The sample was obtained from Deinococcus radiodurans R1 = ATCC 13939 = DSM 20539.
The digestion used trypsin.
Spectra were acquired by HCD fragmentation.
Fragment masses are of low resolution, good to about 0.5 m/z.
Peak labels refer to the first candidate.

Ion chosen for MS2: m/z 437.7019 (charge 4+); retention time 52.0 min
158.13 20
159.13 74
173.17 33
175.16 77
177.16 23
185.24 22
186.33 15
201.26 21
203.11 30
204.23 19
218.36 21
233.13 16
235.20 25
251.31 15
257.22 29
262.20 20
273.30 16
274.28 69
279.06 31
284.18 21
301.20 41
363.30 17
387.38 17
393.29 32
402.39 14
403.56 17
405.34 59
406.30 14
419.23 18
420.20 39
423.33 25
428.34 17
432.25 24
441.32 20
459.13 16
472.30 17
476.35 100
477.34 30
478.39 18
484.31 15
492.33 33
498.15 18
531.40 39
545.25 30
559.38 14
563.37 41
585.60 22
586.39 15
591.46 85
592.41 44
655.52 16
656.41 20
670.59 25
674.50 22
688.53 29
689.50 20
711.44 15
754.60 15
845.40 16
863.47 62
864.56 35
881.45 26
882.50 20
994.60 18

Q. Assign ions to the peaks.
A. 175.16 [y1+ +R], 274.28 [y2+ +V], 405.34 [y3+ +M], 476.35 [y4+ +A], 591.46 [y5+ +D], 301.20 [b2+ +YH], 881.45 [b8+], 441.32 [b8++], 994.60 [b9+ +I], 498.15 [b9++], 492.33 [b13+++], 158.13 [y1-NH3+], 257.22 [y2-NH3+], 432.25 [b8-H2O++], 273.30 [a2+], 406.30 [y3+ isotope], 477.34 [y4+ isotope]

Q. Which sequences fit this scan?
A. YHPHGDSSIYDAMVR
Reliability: confident, 99%

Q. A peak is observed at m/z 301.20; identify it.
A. Peak at m/z 301.20, assigned b2+: the first 2 residues (YH), charge 1+.